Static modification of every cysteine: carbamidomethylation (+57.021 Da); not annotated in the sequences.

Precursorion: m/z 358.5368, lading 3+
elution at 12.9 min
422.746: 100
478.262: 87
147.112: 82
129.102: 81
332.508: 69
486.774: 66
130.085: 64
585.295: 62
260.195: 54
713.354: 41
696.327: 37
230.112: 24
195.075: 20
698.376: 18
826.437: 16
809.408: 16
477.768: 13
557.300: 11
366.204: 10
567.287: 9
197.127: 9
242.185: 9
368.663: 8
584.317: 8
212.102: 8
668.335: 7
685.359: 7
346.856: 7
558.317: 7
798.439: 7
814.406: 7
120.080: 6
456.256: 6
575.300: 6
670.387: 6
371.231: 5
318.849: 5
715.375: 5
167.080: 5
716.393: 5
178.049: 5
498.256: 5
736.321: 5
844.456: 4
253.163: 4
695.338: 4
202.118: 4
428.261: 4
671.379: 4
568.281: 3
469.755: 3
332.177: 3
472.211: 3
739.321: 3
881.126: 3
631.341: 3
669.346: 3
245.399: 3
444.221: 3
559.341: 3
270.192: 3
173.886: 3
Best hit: TQIRGEELK
Confidence: 99%
PTMs: none
Theoretical neutral mass: 1072.5877 Da
Backbone bonds with an ion: 7 of 8
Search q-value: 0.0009
From protein: Vitellogenin-6 (vit-6, P18948)
Residues: 1141-1149
Taxon: Caenorhabditis elegans
Residues whose order the peaks leave open: G5-E6
Fragment ions: 129.10 -> y1-18; 130.09 -> y1-17; 147.11 -> y1; 202.12 -> a2; 212.10 -> b2-18; 230.11 -> b2; 242.19 -> y2-18; 260.20 -> y2; 270.19 -> IR internal; 366.20 -> y6(2+); 371.23 -> y3-18; 422.75 -> y7(2+); 456.26 -> IRGE internal; 472.21 -> RGEE internal; 477.77 -> y8-18(2+); 478.26 -> y8-17(2+); 486.77 -> y8(2+); 575.30 -> y5; 668.34 -> b6-17; 685.36 -> b6; 814.41 -> b7

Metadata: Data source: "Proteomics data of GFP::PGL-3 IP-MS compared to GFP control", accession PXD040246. This one is from Caenorhabditis elegans. Sample conditions: material: embryos; treatment: heat stress (26 °C); extract: GFP-Trap immunoprecipitation. The proteins were cleaved with trypsin. MS/MS on Orbitrap Exploris 480, fragmentation by HCD.